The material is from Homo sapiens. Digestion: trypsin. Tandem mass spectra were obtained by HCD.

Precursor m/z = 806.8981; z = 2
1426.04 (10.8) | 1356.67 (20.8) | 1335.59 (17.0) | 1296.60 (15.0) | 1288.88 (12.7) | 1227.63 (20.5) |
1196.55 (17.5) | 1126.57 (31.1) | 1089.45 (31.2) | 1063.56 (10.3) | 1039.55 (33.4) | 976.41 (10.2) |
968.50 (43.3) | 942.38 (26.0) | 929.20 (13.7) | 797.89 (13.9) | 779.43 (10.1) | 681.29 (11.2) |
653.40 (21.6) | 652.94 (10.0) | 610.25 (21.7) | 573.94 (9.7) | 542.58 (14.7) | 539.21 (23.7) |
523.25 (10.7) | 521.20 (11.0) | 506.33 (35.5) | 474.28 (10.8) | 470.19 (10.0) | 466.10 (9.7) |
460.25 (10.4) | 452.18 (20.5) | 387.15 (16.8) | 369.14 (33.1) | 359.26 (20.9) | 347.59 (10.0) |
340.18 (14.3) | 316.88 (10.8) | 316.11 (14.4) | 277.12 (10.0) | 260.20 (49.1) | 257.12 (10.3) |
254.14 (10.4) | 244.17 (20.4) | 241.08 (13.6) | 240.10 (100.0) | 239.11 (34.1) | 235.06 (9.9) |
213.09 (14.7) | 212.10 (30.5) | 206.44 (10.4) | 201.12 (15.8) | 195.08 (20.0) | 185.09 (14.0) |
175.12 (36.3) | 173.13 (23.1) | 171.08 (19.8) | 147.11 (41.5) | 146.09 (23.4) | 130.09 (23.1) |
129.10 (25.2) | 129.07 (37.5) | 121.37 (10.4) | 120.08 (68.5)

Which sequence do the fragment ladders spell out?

Precursor record: m/z 806.8981 | charge 2+ | neutral mass 1611.782 Da.

With water plus a proton (19.018) as the starting point, the y ladder from the C-terminus reads:
y1 147.11: +128.09 = K
y2 260.20: +113.09 = L/I
y3 359.26: +99.06 = V
y4 506.33: +147.07 = F
y5 653.40: +147.07 = F
y? 968.50: +315.10 = a stretch of undetermined residues
y? 1039.55: +71.05 = A
y? 1126.57: +87.02 = S
y? 1227.63: +101.06 = T
y? 1356.67: +129.04 = E
Gap between the last y ion and the whole peptide (MH+): 256.12 = perhaps Q + Q

These steps get as far as [gap 256.12]ETSA[gap 315.10]FFVLK, leaving the gaps open. Any L could be I.

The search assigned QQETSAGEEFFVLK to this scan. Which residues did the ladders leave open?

The gap of 256.12 is QQ, calculated 256.117.
The gap of 315.10 is GEE, calculated 315.107.
Total: 1611.778 Da calculated, 1611.782 Da from the precursor.

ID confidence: near certain
Peaks accounted for: 120.08: imm F, 129.07: AG internal, 129.10: y(1)-H2O, 130.09: y(1)-NH3, 147.11: y(1), 239.11: b(2)-H2O, 240.10: b(2)-NH3, 257.12: b(2), 260.20: y(2), 277.12: EF internal, 316.11: GEE internal, 359.26: y(3), 369.14: b(3)-NH3, 387.15: AGEE internal, 470.19: b(4)-NH3, 506.33: y(4), 523.25: EFFV internal, 653.40: y(5), 797.89: parent-H2O^2+, 942.38: b(9)-H2O, 968.50: y(8), 1039.55: y(9), 1089.45: b(10)-H2O, 1126.57: y(10), 1227.63: y(11), 1335.59: b(12)-H2O, 1356.67: y(12)